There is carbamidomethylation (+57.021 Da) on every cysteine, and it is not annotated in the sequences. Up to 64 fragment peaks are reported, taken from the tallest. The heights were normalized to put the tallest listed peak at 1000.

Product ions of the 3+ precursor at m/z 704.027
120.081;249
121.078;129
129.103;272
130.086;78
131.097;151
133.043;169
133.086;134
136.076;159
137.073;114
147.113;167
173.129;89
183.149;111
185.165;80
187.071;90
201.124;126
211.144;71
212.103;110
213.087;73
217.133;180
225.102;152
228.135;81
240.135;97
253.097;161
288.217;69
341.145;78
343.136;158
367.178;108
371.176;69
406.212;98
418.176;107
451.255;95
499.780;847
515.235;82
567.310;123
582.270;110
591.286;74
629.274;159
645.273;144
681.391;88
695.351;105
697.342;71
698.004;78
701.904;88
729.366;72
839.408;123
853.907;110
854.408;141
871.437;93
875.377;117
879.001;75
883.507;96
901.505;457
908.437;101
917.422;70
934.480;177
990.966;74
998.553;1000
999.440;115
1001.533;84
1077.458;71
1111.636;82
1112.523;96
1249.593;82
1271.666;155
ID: unknown

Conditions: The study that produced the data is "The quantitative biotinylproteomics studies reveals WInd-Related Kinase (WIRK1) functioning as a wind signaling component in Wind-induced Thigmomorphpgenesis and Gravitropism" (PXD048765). Source species: Arabidopsis thaliana. Conditions of this sample: material: aerial parts; treatment: wind 4 m/s for 5 min; genotype: MKK1-TurboID transgenic. MS instrument: Orbitrap Fusion Lumos.